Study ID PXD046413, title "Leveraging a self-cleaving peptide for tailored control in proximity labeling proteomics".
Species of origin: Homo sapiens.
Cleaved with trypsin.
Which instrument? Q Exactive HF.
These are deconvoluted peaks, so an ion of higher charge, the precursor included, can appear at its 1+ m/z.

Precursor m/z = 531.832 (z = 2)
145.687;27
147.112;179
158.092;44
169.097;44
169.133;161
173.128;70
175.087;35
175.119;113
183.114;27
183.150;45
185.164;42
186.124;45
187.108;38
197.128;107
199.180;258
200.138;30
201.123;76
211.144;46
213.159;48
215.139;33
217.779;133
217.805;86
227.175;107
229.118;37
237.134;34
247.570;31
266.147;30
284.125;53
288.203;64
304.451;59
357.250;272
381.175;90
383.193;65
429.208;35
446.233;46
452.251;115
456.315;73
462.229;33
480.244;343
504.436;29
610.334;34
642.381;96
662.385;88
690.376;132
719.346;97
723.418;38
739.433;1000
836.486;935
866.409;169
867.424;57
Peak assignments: 147.112 (y1), 357.250 (y3), 456.315 (y4), 642.381 (y6), 739.433 (y7), 836.486 (y8), 227.175 (b2), 199.180 (a2), 169.133 (int(VP-CO)), 183.150 (int(LP-CO)), 197.128 (int(VP)), 201.123 (int(EV-CO)), 211.144 (int(LP)), 229.118 (int(EV)), 284.125 (int(PGE)), 381.175 (int(PPGE)), 383.193 (int(PGEV)), 480.244 (int(PPGEV))
Peptide candidates:
- ILPPGEVPLK, firm
Molecular formula: C51H87N11O13
Explained intensity: 67%
Backbone bonds with an ion: 6 of 9
Protein: von Willebrand factor A domain-containing protein 8 (VWA8, A3KMH1)
Residues: 1428-1437